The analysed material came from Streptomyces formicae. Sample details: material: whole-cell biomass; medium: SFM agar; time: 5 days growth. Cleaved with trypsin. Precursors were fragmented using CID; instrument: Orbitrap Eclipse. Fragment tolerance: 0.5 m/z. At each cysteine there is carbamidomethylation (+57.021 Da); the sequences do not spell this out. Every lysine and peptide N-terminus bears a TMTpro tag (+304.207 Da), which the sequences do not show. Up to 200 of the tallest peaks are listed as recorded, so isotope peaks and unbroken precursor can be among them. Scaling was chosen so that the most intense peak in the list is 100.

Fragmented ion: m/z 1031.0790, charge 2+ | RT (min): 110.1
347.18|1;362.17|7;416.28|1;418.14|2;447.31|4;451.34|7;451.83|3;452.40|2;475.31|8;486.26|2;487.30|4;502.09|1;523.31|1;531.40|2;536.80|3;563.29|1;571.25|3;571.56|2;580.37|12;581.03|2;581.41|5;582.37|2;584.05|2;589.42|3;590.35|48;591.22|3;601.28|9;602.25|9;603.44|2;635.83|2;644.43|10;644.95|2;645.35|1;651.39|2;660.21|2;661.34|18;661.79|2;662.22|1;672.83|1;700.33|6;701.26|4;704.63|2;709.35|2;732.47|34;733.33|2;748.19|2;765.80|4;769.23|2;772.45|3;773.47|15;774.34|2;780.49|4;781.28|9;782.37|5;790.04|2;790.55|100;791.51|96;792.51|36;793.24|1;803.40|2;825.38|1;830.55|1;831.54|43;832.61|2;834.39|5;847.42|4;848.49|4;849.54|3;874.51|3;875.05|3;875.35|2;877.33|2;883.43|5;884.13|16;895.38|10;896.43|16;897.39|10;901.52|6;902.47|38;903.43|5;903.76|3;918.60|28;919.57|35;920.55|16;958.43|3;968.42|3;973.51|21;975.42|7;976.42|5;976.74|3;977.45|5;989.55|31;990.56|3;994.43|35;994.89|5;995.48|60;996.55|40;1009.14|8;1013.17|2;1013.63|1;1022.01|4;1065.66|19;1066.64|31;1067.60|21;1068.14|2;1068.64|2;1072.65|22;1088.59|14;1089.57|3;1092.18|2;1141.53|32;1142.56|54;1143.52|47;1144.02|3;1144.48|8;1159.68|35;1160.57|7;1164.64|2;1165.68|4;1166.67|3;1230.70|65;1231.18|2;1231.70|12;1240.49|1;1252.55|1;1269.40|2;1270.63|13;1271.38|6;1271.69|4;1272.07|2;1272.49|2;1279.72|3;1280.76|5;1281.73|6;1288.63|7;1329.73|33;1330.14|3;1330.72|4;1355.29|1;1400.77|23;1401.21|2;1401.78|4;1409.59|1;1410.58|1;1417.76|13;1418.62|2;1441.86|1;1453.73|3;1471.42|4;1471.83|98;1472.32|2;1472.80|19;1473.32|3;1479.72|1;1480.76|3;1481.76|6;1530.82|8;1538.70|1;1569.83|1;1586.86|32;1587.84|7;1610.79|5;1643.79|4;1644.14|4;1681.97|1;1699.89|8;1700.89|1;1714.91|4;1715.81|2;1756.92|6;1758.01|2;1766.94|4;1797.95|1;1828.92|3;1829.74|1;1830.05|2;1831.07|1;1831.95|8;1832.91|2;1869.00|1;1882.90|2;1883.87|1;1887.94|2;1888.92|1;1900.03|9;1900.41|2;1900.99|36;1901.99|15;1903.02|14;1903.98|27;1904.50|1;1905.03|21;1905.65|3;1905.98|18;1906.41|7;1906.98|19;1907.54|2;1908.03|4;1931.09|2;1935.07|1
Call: GIDAAVAAVSEELLATAR
How sure: 99%
Mods: only the fixed ones
Molecular formula: C83[13C]7H154N22[15N]2O30
Calculated mass: 2060.1438 Da
Cleavages seen: 15 of 17
Taxon: Streptomyces formicae
Measured neutral mass: 2060.143 Da
Annotated peaks: y15 = 1471.83; y12 = 1230.70; b3 = 590.35; b6 = 831.54; y8 = 902.47; y11 = 1159.68; b5 = 732.47; y13 = 1329.73; y16 = 1586.86; y9 = 989.55; y14 = 1400.77; b9 = 1072.65; b8 = 973.51; b4 = 661.34; y7 = 773.47; y10 = 1088.59; b11-H2O = 1270.63; b12 = 1417.76; y11²⁺ = 580.37; y6 = 644.43; b13 = 1530.82; b2 = 475.31; y17 = 1699.89; y11 isotope = 1160.57; b11 = 1288.63; y16 isotope = 1587.84; b1 = 362.17; y8 isotope = 903.43; b15 = 1714.91; a2 = 447.31; y9 isotope = 990.56; b3 isotope = 591.22; y10 isotope = 1089.57; a7 = 874.51; y15-H2O = 1453.73; y4 = 418.14; y7 isotope = 774.34; b5 isotope = 733.33; b12 isotope = 1418.62; b6 isotope = 832.61; b15 isotope = 1715.81; y17 isotope = 1700.89